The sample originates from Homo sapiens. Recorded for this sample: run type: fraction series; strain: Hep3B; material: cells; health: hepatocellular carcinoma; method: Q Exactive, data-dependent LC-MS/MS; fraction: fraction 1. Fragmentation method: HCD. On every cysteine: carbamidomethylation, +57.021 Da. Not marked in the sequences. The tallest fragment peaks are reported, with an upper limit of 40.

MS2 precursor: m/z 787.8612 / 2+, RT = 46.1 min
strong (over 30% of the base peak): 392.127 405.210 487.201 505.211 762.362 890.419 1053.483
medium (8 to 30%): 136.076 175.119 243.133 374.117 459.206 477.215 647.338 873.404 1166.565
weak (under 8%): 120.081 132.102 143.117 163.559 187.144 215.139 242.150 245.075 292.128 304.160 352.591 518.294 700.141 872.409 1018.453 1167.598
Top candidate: CFTLYQDEITER
How sure: 99%
PTMs: only the fixed ones
Chemical formula: C68H103N17O24S
Monoisotopic mass: 1573.7083 Da
Backbone bonds with an ion: 9 of 11
From protein: Autophagy protein 5 (ATG5, Q9H1Y0)
Protein positions: 19-30
Taxon: Homo sapiens
Precursor neutral mass: 1573.708 Da
Marked peaks:
immonium F: 120.081
immonium Y: 136.076
y1: 175.119
int(TL-28): 187.144
int(TL): 215.139
int(EI): 243.133
int(DE): 245.075
int(YQ): 292.128
y2: 304.160
y3: 405.210
int(DEIT): 459.206
y4: 518.294
y5: 647.338
y6: 762.362
y7-18: 872.409
y7-17: 873.404
y7: 890.419
y8: 1053.483
y9: 1166.565